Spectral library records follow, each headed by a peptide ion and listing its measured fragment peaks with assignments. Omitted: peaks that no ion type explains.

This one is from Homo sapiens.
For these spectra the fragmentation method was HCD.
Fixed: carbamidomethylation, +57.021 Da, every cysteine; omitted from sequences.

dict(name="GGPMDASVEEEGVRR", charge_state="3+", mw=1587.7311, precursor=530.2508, mz=np.array([623.805,689.325,566.292,492.237,201.106,212.103,175.119,737.851,344.128,487.258,857.414,373.201,229.101,155.081,316.151]), I=np.array([100,74,59,25,15,15,13,11,8,7,6,5,5,4,4]), annotation=["y11++","y12++","y10++","y13+++","internal PM-CO","b3+","y1+","y13++","internal PMD","y8++","y7-NH3+","y6++","internal PM","internal GP","internal SVE"])
Confidence: 99%

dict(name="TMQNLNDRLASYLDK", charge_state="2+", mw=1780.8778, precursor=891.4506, mz=np.array([262.140,147.113,1407.671,375.224,1635.783,205.101,1520.756,882.936,1157.575,625.319,136.076,775.402,129.102,1244.607,1421.736,1492.761,130.087,1194.623,965.544,101.071,882.441,1379.677,538.288,766.890,233.096,1129.577,840.926,1404.710,244.129,361.153,1549.803,1307.708]), I=np.array([100,57,57,54,54,52,51,49,47,43,42,42,42,39,38,35,34,32,31,29,22,22,21,21,19,19,17,17,17,17,16,15]), annotation=["y2+","y1+","b12+","y3+","b14+","a2+","b13+","p-NH3++","b10+","y5+","Imm-Y","y13++","y1-H2O+","b11+","y12+","a13+","y1-NH3+","y10+","y8+","Imm-Q","p-H2O++","a12+","y4+","y13-NH3++","b2+","a10+","y14++","y12-NH3+","y2-H2O+","b3+","y13+","y11+"])
Confidence: 99%